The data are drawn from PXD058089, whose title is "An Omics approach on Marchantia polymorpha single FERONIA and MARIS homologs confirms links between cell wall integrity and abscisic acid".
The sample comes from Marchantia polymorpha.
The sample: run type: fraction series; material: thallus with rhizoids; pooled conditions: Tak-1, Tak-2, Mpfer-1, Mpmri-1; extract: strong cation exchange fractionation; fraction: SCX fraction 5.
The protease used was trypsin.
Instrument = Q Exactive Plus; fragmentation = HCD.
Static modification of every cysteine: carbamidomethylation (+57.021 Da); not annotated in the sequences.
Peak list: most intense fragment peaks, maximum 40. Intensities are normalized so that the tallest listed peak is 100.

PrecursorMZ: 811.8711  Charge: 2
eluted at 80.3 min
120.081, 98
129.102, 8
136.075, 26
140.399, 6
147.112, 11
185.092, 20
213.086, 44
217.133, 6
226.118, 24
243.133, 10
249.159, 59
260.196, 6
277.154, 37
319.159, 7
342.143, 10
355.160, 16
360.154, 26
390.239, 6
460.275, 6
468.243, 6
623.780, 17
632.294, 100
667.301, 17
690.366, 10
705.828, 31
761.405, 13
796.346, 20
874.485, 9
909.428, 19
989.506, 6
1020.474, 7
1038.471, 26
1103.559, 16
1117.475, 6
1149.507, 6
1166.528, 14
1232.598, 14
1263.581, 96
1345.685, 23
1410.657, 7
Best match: DPFPQEIESNFGDK (99%)
Elemental formula: C72H103N17O26 | Error: +1.0 ppm | Bonds covered: 9 of 13 | From protein: 4a-hydroxytetrahydrobiopterin dehydratase (AXG93_2415s1570, A0A176VWP9) | Residues: 82-95 | Protein's organism: Marchantia polymorpha | Residues the ladder does not order: D1-P2, S9-F11, G12-D13
Explained peaks: 147.112 is y1 +K | 319.159 is y3 +GD | 667.301 is y6 +SNF | 796.346 is y7 +E | 909.428 is y8 +I | 1038.471 is y9 +E | 1166.528 is y10 +Q | 1263.581 is y11 +P | 632.294 is y11++ | 1410.657 is y12 +F | 705.828 is y12++ | 213.086 is b2 +DP | 360.154 is b3 +F | 129.102 is y1-H2O | 1149.507 is y10-NH3 | 623.780 is y11-NH3++ | 342.143 is b3-H2O | 185.092 is a2 | 226.118 is internal PQ | 243.133 is internal EI | 355.160 is internal PQE | 468.243 is internal PQEI | 120.081 is imm(F)
Probably mixed in: YILENDLATEAELK, 2+, precursor 811.42. Ions: 260.196 is y2 | 277.154 is b2 | 390.239 is b3 | 460.275 is y4 | 690.366 is y6 | 761.405 is y7 | 874.485 is y8 | 989.506 is y9 | 1103.559 is y10 | 1232.598 is y11 | 1345.685 is y12